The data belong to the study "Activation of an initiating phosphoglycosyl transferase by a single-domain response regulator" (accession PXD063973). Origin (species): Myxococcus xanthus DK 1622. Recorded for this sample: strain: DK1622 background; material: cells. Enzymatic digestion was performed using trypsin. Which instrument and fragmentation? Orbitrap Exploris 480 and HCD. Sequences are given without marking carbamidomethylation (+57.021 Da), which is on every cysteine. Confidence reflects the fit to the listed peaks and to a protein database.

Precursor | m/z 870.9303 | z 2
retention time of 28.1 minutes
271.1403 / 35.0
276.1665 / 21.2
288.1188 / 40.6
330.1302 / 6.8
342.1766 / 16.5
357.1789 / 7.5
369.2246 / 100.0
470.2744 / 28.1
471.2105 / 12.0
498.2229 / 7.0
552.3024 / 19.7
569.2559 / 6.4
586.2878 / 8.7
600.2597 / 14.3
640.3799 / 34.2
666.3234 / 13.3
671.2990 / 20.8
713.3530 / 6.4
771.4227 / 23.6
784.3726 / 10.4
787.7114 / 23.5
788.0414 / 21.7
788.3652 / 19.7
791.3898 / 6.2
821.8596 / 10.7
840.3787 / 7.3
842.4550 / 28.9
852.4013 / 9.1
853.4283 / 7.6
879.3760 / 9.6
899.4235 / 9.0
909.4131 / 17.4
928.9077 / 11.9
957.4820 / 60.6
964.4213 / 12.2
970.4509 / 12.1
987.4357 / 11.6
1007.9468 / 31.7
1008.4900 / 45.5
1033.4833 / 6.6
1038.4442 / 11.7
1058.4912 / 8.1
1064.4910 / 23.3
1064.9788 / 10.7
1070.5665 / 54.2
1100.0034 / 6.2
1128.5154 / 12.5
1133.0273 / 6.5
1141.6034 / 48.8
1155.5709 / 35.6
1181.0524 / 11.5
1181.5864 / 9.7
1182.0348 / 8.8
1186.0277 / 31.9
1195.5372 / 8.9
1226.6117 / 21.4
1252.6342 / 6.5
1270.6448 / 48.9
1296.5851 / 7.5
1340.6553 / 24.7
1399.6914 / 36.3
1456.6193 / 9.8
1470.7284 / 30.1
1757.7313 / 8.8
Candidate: AAQAEEALDAMGLTPPR (confident)
Modified residues: none; Calculated mass: 1739.8512 Da; Bonds covered: 11 of 16; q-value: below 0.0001; From protein: non-specific serine/threonine protein kinase (MXAN_4841, Q1D2X1); Residues: 375-391; Neutral mass: 1739.846 Da
Peak identities: 271.1403 b3, 330.1302 internal AEE, 342.1766 b4, 369.2246 y3, 470.2744 y4, 600.2597 b6, 640.3799 y6, 671.2990 b7, 771.4227 y7, 791.3898 y15-17^2, 842.4550 y8, 957.4820 y9, 970.4509 b10, 1070.5665 y10, 1141.6034 y11, 1252.6342 y12-18, 1270.6448 y12, 1399.6914 y13, 1470.7284 y14
Probable co-eluting peptide: SEALNAFGNDAVYIEK, charge 2, m/z 870.93; its peaks: 288.1188 b3, 552.3024 y4, 1155.5709 y10, 1226.6117 y11, 1340.6553 y12